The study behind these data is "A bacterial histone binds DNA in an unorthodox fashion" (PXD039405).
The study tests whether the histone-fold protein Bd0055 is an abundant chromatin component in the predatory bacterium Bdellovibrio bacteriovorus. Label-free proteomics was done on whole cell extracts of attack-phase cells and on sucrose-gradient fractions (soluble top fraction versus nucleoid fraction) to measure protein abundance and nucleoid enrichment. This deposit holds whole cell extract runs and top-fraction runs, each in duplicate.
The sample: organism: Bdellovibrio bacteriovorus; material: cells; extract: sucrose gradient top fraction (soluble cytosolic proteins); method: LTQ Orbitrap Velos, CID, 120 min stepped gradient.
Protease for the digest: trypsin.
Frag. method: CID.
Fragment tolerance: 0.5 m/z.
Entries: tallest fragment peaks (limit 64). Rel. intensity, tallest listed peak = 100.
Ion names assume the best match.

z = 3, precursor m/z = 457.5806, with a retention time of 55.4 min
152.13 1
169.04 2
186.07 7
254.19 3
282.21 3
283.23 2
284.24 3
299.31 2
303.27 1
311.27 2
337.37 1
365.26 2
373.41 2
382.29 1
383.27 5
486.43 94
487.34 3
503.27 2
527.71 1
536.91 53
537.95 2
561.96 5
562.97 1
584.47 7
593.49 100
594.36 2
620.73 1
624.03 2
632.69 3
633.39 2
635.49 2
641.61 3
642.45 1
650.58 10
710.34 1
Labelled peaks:
- y8(2+), 486.43
- y9(2+), 536.91
- y10(2+), 593.49
- y11(2+), 650.58
- b2, 186.07
- b3, 299.31
- y10-H2O(2+), 584.47
- b3-NH3, 282.21
- b4-NH3, 383.27
Possible identities:
1. ANLTPELEAERK: 99%
Error: -0.1 ppm
Backbone bonds with an ion: 4 of 11
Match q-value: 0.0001
Neutral mass: 1369.720 Da
Residues whose order the peaks leave open: P5-K12